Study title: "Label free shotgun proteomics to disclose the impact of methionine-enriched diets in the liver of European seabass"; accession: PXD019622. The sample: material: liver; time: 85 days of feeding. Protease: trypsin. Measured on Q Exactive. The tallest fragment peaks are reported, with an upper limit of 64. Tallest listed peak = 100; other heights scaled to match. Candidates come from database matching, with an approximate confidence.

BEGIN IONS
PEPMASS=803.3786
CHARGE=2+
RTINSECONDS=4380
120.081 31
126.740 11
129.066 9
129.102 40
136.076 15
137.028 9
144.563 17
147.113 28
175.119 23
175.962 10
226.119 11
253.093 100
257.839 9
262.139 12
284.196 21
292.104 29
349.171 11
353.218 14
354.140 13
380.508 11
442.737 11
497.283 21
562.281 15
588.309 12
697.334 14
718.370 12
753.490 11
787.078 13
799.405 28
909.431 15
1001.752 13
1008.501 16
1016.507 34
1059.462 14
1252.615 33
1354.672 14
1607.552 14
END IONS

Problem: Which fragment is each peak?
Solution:
147.11,y1
262.14,y2
349.17,y3
562.28,y5
909.43,y8
1008.50,y9
1252.62,y11
253.09,b2
354.14,b3
697.33,b6
129.10,y1-H2O
120.08,immonium F

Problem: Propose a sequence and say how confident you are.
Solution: {"HDTPFVFAEVNSDK": "high"}

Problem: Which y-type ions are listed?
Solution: y1, y2, y3, y5, y8, y9 and y11.

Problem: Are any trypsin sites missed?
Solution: None present.

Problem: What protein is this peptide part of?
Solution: Protein-glutamine gamma-glutamyltransferase K (tgm1l1, A0A8C4HDP1), residues 483 to 496.